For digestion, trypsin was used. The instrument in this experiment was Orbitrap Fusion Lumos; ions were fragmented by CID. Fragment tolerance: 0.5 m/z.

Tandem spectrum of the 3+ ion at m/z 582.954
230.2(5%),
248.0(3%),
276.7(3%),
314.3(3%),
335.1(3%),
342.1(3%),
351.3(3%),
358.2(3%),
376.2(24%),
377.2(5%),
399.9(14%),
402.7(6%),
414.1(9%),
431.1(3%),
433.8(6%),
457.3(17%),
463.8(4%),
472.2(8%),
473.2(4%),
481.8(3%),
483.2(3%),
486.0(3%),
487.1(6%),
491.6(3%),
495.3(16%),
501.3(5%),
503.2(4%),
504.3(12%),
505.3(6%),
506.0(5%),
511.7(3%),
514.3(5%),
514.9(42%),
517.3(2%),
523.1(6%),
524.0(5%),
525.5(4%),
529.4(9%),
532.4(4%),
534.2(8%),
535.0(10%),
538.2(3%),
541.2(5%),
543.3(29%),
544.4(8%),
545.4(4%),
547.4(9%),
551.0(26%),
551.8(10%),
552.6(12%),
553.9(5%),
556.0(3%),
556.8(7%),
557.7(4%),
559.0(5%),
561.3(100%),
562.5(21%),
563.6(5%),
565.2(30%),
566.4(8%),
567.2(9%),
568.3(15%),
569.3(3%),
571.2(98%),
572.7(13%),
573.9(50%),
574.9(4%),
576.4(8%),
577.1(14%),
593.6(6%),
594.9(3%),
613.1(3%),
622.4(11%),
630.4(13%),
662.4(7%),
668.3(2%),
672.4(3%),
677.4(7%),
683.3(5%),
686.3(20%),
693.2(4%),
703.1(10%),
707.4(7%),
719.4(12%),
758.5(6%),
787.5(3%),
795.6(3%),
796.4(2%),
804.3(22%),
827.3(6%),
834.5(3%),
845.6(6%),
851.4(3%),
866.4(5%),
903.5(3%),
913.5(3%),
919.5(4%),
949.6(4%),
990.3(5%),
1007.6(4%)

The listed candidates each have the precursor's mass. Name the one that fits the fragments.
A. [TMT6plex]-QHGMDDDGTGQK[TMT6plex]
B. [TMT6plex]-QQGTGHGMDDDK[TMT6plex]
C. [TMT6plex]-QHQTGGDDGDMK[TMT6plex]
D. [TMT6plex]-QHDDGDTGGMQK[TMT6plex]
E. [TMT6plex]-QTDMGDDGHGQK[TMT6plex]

Final answer: A, [TMT6plex]-QHGMDDDGTGQK[TMT6plex]. Matched b and y ions per candidate: 23 for A, 10 for B, 10 for C, 11 for D and 8 for E.

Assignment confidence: 99%
Interpreted peaks: 376.2 -> y(1); 377.2 -> y(1) M+1; 399.9 -> b(5)^2; 457.3 -> b(6)^2; 495.3 -> b(2); 504.3 -> y(2); 514.9 -> b(7)^2; 543.3 -> b(8)^2 or y(3)-H2O; 561.3 -> y(3); 577.1 -> prec-H2O^3; 622.4 -> b(10)^2; 662.4 -> y(4); 683.3 -> b(4); 686.3 -> b(11)^2 or y(11)-H2O^2; 719.4 -> y(5)